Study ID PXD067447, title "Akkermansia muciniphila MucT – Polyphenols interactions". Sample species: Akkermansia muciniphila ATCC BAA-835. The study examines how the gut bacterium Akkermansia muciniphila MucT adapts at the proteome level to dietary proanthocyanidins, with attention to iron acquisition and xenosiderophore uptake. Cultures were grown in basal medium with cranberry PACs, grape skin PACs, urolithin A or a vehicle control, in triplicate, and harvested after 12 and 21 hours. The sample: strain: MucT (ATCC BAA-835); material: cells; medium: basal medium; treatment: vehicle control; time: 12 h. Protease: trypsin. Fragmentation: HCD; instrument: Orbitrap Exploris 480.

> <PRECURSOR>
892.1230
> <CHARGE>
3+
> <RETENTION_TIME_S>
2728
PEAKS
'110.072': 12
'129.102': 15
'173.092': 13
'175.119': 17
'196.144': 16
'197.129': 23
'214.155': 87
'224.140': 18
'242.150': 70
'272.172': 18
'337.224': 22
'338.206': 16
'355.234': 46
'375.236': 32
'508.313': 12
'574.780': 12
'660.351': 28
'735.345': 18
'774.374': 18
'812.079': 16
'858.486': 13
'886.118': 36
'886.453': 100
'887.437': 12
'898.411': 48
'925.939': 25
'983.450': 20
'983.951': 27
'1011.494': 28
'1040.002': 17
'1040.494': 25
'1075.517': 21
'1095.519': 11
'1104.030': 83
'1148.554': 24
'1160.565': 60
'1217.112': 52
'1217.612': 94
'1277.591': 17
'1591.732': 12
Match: QIILGAIDKMWQEHLYNMDSLR
Confidence in the match: firm, 99%
Not ruled out: none
Modifications: none
Chemical formula: C119H188N32O34S2
Calculated mass: 2673.3407 Da
Precursor mass error: +2.4 ppm
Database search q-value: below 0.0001
From protein: Protein translocase subunit SecA (secA, B2UPV6)
Species: Akkermansia muciniphila
Measured neutral mass: 2673.347 Da
Residues whose order the peaks leave open: Q1-I2, K9-M10, W11-Q12, N17-D19, S20-L21
Peak identities: H immonium (110.072), y1 (175.119), a2 (214.155), b2-H2O (224.140), b2 (242.150), b3-H2O (337.224), b3-NH3 (338.206), b3 (355.234), y3 (375.236), b5-NH3 (508.313), y9^2 (574.780), y6 (735.345), parent-H2O^3 (886.118), parent-NH3^3 (886.453), y7 (898.411), y14^2 (925.939), y15^2 (983.450), y15^2 M+1 (983.951), y8 (1011.494), y16^2 (1040.002), y16^2 M+1 (1040.494), y17^2 (1075.517), y18-NH3^2 (1095.519), y18^2 (1104.030), y9 (1148.554), y19^2 (1160.565), y20^2 (1217.112), y20^2 M+1 (1217.612), y10 (1277.591), y12 (1591.732)